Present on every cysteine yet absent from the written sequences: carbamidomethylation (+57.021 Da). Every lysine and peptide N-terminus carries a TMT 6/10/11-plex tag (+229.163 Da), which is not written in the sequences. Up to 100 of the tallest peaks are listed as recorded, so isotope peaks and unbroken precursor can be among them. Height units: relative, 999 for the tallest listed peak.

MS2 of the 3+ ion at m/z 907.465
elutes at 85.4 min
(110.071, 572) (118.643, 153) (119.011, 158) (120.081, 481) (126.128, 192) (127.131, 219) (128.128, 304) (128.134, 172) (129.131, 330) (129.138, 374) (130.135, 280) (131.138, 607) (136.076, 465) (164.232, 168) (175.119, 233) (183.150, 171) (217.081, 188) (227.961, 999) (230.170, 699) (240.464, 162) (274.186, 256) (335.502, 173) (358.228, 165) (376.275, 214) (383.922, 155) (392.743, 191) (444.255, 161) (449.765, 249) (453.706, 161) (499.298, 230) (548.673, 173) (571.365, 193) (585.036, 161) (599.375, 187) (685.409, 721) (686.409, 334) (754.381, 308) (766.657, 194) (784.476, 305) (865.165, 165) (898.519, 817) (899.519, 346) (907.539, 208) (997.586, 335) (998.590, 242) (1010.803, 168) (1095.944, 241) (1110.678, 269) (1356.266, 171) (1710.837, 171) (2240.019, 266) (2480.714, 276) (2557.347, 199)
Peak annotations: 175.119 y1, 274.186 y2, 571.365 b3, 685.409 b4, 784.476 b5, 898.519 b6, 997.586 b7, 1110.678 b8, 754.381 y8-CH4SO, 136.076 imm. Y, 230.170 tag ion, 126.128 tag reporter, 127.131 tag reporter, 128.128 tag reporter, 128.134 tag reporter, 129.131 tag reporter, 129.138 tag reporter, 130.135 tag reporter, 131.138 tag reporter, 686.409 b4 iso1, 899.519 b6 iso1, 998.590 b7 iso1
Match: IVENVNVIIATYNDDGGPM[+15.9949]GEVR (fairly high)
Chemical formula: C114[13C]4H191N30[15N]O40S | Theoretical neutral mass: 2719.3690 Da | Explained intensity: 52% | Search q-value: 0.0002 | Order not shown by the fragments: I1-E3, I9-E21

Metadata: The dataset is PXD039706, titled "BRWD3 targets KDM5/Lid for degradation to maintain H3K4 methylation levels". The analysed material came from Drosophila melanogaster. 18-24 h embryos lysed in NP40 buffer; anti-HA magnetic bead IP; methanol/chloroform precipitation, trypsin digestion, TMT10plex labelling, pooled; MudPIT (C18/SCX) nanoLC-MS/MS with data-dependent HCD on Orbitrap. Conditions of this sample: material: embryos; time: 18-24 h after egg laying; extract: anti-HA immunoprecipitation; mixed conditions: BRWD3-HA IP and Oregon-R control IP, 3 replicates each. Digestion enzyme: trypsin. Instrument = Orbitrap Fusion; fragmentation = HCD.